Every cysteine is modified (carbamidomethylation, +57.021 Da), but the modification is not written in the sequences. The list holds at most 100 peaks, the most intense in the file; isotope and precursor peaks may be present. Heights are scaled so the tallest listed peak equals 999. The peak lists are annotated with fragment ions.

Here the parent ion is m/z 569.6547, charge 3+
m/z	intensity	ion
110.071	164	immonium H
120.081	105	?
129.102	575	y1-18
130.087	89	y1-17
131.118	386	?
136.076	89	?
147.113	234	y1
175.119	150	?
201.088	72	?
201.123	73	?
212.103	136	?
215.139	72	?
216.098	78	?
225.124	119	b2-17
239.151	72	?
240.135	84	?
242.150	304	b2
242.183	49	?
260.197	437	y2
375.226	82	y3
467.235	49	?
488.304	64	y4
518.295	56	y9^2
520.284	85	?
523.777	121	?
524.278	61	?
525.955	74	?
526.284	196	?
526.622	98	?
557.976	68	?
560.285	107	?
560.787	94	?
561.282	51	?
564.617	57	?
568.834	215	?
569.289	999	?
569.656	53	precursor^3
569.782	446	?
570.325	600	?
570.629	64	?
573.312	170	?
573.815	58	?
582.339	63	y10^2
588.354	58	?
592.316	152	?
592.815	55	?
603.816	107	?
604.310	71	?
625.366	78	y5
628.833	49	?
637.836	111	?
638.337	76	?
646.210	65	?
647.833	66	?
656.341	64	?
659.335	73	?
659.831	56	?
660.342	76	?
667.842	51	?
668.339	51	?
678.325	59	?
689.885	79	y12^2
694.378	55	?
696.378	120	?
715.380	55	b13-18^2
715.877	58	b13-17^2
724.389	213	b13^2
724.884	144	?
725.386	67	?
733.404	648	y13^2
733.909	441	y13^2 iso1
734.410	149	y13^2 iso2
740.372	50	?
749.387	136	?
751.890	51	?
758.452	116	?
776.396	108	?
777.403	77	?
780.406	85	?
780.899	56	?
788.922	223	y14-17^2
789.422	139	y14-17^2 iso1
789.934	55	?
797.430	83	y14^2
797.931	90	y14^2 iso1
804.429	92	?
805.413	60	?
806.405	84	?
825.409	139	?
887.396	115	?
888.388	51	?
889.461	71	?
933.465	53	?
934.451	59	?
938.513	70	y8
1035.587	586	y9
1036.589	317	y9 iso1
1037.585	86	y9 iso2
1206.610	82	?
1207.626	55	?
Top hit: LQSSQKPLEAHLDLK, firm, 99%
Mods: none
Molecular formula: C75H127N21O24
Precursor mass error: +3.5 ppm
Bonds covered: 11 of 14

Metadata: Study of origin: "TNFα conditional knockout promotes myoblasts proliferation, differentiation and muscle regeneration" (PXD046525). Biological source: Mus musculus. Sample conditions: material: primary myoblasts; genotype: floxed control (Tnf flox); time: 2 days differentiation; extract: nuclear protein fraction. Proteins were digested with trypsin. Recorded with HCD fragmentation (instrument: Orbitrap Exploris 480).